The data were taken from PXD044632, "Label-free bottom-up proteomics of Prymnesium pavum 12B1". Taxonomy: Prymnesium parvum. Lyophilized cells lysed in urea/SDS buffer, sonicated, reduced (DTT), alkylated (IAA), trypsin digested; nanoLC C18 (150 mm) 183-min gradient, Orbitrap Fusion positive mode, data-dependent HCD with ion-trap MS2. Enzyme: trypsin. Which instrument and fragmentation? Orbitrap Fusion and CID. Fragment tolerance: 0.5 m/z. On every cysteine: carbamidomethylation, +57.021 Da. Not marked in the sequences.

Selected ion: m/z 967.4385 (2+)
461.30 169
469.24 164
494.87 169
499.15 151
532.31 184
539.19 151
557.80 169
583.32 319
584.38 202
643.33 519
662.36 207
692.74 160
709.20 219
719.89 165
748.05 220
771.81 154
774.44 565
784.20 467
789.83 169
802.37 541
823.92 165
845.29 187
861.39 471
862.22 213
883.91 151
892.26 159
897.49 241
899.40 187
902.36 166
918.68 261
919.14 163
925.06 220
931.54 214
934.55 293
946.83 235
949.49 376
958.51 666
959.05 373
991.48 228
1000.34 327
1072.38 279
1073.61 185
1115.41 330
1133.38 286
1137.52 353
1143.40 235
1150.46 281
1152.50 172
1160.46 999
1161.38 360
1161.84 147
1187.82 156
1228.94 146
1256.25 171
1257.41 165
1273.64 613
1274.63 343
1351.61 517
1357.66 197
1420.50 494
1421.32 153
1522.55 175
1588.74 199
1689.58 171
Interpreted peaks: 469.24 y3, 583.32 y4, 784.20 y6, 899.40 y7, 1000.34 y8, 1160.46 y9, 1273.64 y10, 1420.50 y11, 861.39 y14^2, 774.44 b7, 934.55 b8, 1150.46 b10, 1351.61 b12, 1143.40 y9-17, 643.33 b6-18, 958.51 precursor-18^2, 1161.38 y9 13C, 1274.63 y10 13C, 1421.32 y11 13C
First choice: VLEATFICTDNSNFM[Oxidation]R
Confidence in the match: secure, 99%
Elemental formula: C82H128N22O28S2
Theoretical neutral mass: 1932.8710 Da
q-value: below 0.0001
Organism: Prymnesium parvum